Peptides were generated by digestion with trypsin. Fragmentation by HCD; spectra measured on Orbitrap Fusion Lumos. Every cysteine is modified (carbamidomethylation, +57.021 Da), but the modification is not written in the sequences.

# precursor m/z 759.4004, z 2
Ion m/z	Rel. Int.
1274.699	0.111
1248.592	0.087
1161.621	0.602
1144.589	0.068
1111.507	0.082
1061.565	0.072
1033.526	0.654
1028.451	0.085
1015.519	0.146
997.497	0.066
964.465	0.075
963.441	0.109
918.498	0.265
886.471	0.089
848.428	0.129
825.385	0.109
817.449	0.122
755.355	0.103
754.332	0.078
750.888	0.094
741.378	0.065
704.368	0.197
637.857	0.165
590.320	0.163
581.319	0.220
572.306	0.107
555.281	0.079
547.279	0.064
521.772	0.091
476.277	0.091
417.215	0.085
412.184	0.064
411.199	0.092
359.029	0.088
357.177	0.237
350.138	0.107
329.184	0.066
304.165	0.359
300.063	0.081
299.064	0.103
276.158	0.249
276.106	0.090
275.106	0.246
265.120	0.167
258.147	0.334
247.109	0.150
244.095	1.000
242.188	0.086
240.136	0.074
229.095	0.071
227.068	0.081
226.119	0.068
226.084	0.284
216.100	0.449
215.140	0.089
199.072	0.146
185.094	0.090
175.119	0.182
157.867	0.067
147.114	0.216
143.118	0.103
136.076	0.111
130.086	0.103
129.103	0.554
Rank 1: NEIKDTLNNSIEK
How sure: very strong
Modified residues: none | Formula: C63H108N18O25 | Monoisotopic mass: 1516.7733 Da | Share of listed intensity explained: 65% | Bond coverage: 10 of 12 | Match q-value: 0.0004
Peaks accounted for: 129.103: y(1)-H2O; 130.086: y(1)-NH3; 147.114: y(1); 215.140: internal TL; 216.100: a(2); 226.084: b(2)-H2O; 227.068: b(2)-NH3; 229.095: internal NN; 242.188: internal IK; 244.095: b(2); 258.147: y(2)-H2O; 276.158: y(2); 329.184: a(3); 357.177: b(3); 476.277: y(4); 521.772: b(9)++; 572.306: y(5)-H2O; 581.319: y(10)++; 590.320: y(5); 637.857: y(11)++; 704.368: y(6); 750.888: prec-NH3++; 817.449: y(7); 918.498: y(8); 1015.519: y(9)-H2O; 1033.526: y(9); 1144.589: y(10)-NH3; 1161.621: y(10); 1274.699: y(11)